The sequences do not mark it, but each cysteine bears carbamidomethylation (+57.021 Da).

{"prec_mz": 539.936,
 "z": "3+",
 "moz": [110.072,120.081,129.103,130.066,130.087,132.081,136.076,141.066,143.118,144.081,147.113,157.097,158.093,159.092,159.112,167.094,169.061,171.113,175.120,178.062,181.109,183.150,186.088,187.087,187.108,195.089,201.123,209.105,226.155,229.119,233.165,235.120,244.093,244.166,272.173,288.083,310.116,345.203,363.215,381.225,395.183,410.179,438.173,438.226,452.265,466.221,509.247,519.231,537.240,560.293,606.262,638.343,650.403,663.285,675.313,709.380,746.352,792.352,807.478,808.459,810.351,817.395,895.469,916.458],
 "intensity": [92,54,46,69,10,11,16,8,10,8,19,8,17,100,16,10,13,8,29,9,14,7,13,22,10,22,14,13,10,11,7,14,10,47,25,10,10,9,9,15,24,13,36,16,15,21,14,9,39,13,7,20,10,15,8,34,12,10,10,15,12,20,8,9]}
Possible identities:
* GHDGAVWSVAWAHPK, near certain, 99%
Modified residues: none
Theoretical neutral mass: 1616.7848 Da
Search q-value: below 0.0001
From protein: Protein transport protein sec13 (nup-20, Q7RZF5)
Residues: 56-70
Precursor neutral mass: 1616.786 Da
Order not shown by the fragments: G1-H2, G4-A5
Ions assigned: 110.072 Imm-H, 129.103 y1-H2O, 130.087 y1-NH3, 143.118 int. AV-CO, 147.113 y1, 159.092 Imm-W, 159.112 int. SV-CO, 167.094 a2, 171.113 int. AV, 181.109 int. AH-CO, 187.108 int. SV, 195.089 b2, 209.105 int. AH, 226.155 y2-H2O, 235.120 int. HP, 244.093 int. DGA, 244.166 y2, 310.116 b3, 363.215 y3-H2O, 381.225 y3, 395.183 int. WAH, 410.179 a5, 438.173 b5, 452.265 y4, 466.221 int. AWAH, 509.247 a6, 519.231 b6-H2O, 537.240 b6, 638.343 y5, 709.380 y6, 792.352 b8-H2O, 808.459 y7, 810.351 b8, 895.469 y8

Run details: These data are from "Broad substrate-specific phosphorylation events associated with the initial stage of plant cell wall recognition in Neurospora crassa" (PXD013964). Source organism: Neurospora crassa. Conditions of this sample: strain: FGSC 2489; genotype: wild type; medium: Vogel's salts, pre-grown on 2% sucrose; treatment: cellobiose; dose: 0.5%; time: 2 minute. Proteolytic enzyme: trypsin. The instrument used was Q Exactive.